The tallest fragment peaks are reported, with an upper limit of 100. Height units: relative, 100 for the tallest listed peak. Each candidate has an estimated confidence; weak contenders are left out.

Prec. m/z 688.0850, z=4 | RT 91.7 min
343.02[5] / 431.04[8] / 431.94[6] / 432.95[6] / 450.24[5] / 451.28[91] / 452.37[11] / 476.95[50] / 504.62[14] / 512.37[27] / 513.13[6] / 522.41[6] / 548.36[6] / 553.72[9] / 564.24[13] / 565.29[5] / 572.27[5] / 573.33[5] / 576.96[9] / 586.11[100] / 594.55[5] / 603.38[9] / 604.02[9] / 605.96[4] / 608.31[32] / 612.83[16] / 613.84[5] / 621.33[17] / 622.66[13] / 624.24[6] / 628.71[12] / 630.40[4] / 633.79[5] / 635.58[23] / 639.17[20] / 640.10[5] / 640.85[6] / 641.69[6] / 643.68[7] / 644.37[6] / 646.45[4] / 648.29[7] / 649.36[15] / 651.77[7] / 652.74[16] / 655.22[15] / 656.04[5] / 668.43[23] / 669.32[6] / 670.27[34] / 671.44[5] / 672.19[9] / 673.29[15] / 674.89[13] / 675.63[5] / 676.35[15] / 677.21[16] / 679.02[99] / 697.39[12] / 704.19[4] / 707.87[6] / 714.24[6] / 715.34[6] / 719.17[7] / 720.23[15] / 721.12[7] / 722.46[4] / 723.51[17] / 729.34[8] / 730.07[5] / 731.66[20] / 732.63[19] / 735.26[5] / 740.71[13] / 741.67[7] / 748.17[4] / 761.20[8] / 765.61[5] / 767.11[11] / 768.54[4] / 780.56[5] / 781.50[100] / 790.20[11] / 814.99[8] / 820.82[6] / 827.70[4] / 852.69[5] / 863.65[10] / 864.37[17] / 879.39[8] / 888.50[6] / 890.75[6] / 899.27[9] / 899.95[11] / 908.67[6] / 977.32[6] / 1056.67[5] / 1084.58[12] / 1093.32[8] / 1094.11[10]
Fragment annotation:
ion	m/z
y1	451.28
y6++	476.95
y7++	512.37
y2	564.24
y2 13C	565.29
y8++	586.11
y3-H2O	603.38
y3	621.33
y9++	635.58
y10++	679.02
b9++	697.39
b10++	740.71
y4	768.54
b11-H2O++	781.50
b11++	790.20
b5-H3PO4	879.39
b14-H3PO4++ or b13++	899.27
b5	977.32
b17-H2O++	1084.58
b17++	1093.32
Proposed sequence: [+304.2071]-FDS[+79.9663]NEEDTASVFAPSFGLK[+304.2071]
Posterior probability: 98%
Modifications: a TMTpro tag on the N-terminus, phosphorylation on S3 and a TMTpro tag on K19
Theoretical neutral mass: 2748.3181 Da
Mass error: -2.6 ppm
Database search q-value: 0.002
Source protein: DNA topoisomerase 2-beta (Top2b, Q64511)
Residues: 1451-1469
Taxon: Mus musculus
Observed mass: 2748.311 Da

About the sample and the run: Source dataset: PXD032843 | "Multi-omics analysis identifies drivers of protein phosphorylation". The specimen is from Mus musculus. Sample conditions: strain: Collaborative Cross strains (mixed in multiplex); material: kidney; treatment: fasted 6 hours; extract: Fe-NTA phosphopeptide enrichment; multiplexed samples: male and female mice of 58 Collaborative Cross strains plus pooled reference. Proteins were cut into peptides with Lys-C. Peptide fragmentation: CID. MS2 resolution: low (0.5 m/z tolerance).